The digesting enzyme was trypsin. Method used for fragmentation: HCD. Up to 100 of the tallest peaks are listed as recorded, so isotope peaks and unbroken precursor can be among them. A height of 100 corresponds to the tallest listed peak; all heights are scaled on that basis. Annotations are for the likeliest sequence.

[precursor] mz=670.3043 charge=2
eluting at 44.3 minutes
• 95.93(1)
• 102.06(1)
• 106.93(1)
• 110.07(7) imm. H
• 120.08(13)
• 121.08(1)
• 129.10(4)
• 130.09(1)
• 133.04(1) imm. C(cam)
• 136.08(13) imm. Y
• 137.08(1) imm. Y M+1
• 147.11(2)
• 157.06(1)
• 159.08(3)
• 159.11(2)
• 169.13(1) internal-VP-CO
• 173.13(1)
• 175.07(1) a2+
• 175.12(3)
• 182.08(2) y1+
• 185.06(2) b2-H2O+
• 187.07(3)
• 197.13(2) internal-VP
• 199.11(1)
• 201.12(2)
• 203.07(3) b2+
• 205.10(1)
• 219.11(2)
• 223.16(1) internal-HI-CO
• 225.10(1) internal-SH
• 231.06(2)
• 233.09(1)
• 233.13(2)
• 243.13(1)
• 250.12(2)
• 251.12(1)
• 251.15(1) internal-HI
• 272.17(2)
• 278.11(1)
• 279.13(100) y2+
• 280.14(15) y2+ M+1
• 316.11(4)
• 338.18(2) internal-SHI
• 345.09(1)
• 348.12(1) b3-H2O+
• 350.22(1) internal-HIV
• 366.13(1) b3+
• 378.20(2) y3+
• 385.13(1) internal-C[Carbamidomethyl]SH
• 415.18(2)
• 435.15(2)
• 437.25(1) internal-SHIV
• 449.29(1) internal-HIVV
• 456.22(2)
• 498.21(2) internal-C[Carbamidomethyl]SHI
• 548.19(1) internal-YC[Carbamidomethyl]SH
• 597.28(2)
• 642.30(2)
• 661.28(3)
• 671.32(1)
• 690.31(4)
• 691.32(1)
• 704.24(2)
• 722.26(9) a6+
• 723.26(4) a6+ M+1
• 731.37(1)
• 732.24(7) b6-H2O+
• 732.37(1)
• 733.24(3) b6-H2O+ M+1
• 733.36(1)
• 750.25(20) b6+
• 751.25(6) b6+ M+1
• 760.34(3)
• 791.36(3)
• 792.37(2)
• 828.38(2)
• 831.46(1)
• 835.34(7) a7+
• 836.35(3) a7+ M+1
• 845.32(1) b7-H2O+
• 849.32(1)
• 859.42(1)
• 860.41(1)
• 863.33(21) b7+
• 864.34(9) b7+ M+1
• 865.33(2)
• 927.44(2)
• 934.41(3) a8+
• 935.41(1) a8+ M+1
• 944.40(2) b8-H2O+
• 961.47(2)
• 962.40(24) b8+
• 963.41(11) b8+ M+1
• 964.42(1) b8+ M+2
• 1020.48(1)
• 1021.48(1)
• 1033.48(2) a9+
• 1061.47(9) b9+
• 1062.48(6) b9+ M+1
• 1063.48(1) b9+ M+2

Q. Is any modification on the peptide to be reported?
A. Yes. Modification list: carbamidomethylation on C4.

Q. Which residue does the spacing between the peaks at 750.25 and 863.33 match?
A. They sit 113.08 apart, and that matches leucine or isoleucine (L/I) (residue mass 113.08).

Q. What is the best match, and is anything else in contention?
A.
- SDYC[Carbamidomethyl]SHIVVPY (prob. 99%)

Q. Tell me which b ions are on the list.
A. b2, b3, b6, b7, b8 and b9.

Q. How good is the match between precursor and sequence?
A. The expected m/z is 670.3030, making the error +1.9 ppm.

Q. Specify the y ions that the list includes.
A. y1, y2 and y3.

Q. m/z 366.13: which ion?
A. Ion b3+ is the peak at m/z 366.13: the first 3 residues (SDY), charge 1+.